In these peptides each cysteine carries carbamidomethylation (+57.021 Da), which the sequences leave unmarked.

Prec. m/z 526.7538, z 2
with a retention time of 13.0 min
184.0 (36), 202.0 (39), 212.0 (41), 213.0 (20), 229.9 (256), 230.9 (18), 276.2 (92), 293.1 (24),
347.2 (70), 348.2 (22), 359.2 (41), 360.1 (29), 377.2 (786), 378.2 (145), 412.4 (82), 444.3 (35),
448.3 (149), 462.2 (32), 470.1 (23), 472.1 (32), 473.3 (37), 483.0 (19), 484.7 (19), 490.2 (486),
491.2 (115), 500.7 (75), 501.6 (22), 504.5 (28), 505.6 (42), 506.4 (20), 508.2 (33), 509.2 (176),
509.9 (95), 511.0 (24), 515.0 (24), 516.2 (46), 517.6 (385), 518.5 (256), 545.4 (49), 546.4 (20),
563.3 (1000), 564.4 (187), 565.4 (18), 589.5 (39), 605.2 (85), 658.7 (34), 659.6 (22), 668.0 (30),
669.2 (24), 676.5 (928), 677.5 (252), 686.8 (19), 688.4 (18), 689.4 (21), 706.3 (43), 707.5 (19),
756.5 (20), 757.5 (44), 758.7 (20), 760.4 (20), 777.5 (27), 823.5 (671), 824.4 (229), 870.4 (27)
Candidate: NDFIDTATR
Match confidence: 99%
PTMs: none; Chemical formula: C44H69N13O17; Backbone bonds with an ion: 6 of 8; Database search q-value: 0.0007; Source protein: 40S ribosomal protein S3 (LEL_05957, A0A168GBG6); Observed mass: 1051.493 Da
Peaks accounted for:
276.2	y2
347.2	y3
448.3	y4
563.3	y5
676.5	y6
823.5	y7
412.4	y7^2
377.2	b3
490.2	b4
605.2	b5
706.3	b6
777.5	b7
545.4	y5-H2O
359.2	b3-H2O
473.3	b4-NH3
760.4	b7-NH3
462.2	a4
517.6	precursor-H2O^2
378.2	b3 13C
491.2	b4 13C
546.4	y5-H2O 13C
564.4	y5 13C
677.5	y6 13C
707.5	b6 13C
824.4	y7 13C

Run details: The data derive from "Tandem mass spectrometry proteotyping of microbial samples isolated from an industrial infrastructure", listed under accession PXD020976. Proteins were subjected to digestion with trypsin. Instrument = LTQ Orbitrap. The fragment scans are low resolution (about ±0.5 m/z).